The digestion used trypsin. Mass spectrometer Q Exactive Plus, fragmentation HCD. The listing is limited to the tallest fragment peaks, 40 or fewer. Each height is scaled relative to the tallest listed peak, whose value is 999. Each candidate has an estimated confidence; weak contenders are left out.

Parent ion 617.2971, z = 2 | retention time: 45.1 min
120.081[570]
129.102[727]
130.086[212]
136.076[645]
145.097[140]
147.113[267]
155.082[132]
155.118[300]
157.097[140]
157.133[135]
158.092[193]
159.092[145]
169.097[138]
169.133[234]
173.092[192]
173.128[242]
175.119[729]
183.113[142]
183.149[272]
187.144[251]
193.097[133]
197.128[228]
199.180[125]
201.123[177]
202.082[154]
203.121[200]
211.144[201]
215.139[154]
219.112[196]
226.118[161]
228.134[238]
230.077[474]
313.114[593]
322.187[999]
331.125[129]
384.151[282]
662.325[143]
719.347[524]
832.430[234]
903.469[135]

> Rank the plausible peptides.
NDTAIGPQDFR
P(correct): 0.99

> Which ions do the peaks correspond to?
175.119 is y1, 322.187 is y2, 662.325 is y5, 719.347 is y6, 832.430 is y7, 903.469 is y8, 230.077 is b2, 331.125 is b3, 158.092 is y1-NH3, 313.114 is b3-H2O, 384.151 is b4-H2O, 202.082 is a2, 145.097 is internal TA-CO, 155.082 is internal GP, 173.092 is internal TA, 226.118 is internal PQ, 120.081 is imm F

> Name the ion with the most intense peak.
The m/z 322.187 peak is y2, meaning the last 2 residues (FR), charge 1+.

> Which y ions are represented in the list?
y1, y2, y5, y6, y7 and y8.